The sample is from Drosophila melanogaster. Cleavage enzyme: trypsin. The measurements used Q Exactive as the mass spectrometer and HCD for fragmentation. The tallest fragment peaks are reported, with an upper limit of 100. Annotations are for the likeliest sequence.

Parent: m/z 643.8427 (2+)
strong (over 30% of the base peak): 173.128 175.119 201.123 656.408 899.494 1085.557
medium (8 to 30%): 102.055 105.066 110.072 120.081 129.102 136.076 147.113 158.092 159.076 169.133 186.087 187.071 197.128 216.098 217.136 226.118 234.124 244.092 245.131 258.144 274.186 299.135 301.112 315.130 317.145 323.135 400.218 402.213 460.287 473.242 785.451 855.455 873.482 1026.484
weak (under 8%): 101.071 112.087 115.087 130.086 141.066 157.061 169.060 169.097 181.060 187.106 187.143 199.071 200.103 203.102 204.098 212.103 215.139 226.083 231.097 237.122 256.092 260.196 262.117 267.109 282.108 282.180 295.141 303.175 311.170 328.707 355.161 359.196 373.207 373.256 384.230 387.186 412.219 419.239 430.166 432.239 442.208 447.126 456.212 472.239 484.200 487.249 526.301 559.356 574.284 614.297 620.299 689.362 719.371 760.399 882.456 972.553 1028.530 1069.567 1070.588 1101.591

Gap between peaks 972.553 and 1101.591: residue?
gap=129.038; residue=glutamate (E); residue mass=129.043

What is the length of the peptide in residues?
11 residues in total.

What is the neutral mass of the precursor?
By the relation M = (m/z − 1.00728) × 2, M is 1285.671 Da.

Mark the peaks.
147.11 y1 +K | 260.20 y2 +L | 526.30 y4 +HE | 689.36 y5 +Y | 760.40 y6 +A | 873.48 y7 +L | 972.55 y8 +V | 1101.59 y9 +E | 186.09 b2 +NA | 315.13 b3 +E | 129.10 y1-H2O | 130.09 y1-NH3 | 169.06 b2-NH3 | 158.09 a2 | 102.06 immonium E | 110.07 immonium H | 136.08 immonium Y

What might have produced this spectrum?
NAEVLAYHELK
Confidence: 99%

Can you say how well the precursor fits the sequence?
From the calculated m/z, 643.8406, an error of +3.3 ppm follows.